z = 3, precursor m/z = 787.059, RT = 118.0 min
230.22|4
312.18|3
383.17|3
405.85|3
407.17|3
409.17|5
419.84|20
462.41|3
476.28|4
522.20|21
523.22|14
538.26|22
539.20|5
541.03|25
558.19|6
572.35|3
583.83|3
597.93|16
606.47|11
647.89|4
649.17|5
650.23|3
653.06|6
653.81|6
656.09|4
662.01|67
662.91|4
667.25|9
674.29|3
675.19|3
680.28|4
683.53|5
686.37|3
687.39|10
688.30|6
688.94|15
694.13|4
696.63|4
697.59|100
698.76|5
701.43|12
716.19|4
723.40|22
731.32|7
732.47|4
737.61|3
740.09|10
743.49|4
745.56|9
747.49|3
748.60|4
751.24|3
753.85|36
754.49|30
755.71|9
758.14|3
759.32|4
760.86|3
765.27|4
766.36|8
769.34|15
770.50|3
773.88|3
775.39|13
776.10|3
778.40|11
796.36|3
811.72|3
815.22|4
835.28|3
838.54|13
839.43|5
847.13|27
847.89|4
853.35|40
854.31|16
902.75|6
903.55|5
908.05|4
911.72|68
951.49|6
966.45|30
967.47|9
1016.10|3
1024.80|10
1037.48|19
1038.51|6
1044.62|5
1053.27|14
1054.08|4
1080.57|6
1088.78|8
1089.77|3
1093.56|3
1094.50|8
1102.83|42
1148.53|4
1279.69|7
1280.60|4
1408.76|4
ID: (tmt)-LTQEHLENQALGEEPEGVH [99%]
Modified residues: a TMT 6/10/11-plex tag on the N-terminus
Chemical formula: C98[13C]4H160N27[15N]O36
Calculated monoisotopic mass: 2358.1655 Da
Matched intensity: 62%
Cleavages seen: 15 of 18
Protein's organism: Rattus norvegicus
Measured neutral mass: 2358.155 Da
Order not fixed by the main ion series: L1-Q3, P15-E16
Labelled peaks: 697.59 = b10^2 | 911.72 = b14^2 | 662.01 = b9^2 | 1102.83 = b18^2 | 853.35 = y8 | 753.85 = b11^2 | 966.45 = y9 | 847.13 = b13^2 | 541.03 = b7^2 | 538.26 = y5 | 419.84 = b5^2 | 1037.48 = y10 | 597.93 = b8^2 | 854.31 = y8 13C | 1053.27 = b17^2 | 838.54 = b5 | 701.43 = b4 | 778.40 = y7-H2O | 1024.80 = b16^2 | 967.47 = y9 13C | 667.25 = y6 | 1279.69 = y12 | 1038.51 = y10 13C | 1080.57 = b7 | 539.20 = y5 13C | 839.43 = b5 13C | 1408.76 = y13 | 476.28 = b6^2 | 1280.60 = y12 13C | 1148.53 = y11-NH3 | 572.35 = b3 | 796.36 = y7 | 312.18 = y3

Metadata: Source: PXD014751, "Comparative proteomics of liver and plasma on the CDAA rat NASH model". The sample under study is from Rattus norvegicus. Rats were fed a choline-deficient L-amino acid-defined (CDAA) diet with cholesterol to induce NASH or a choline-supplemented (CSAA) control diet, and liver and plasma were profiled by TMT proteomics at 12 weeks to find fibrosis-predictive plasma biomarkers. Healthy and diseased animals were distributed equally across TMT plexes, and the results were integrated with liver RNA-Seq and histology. Experimental condition: strain: Han Wistar (RjHan:WI); time: 12 weeks on diet; diet: CDAA and CSAA animals mixed in one TMT plex. The proteins were cleaved with trypsin. How were the spectra acquired? On Orbitrap Fusion Lumos, using CID. Low-resolution MS/MS; allow 0.5 m/z on fragment masses.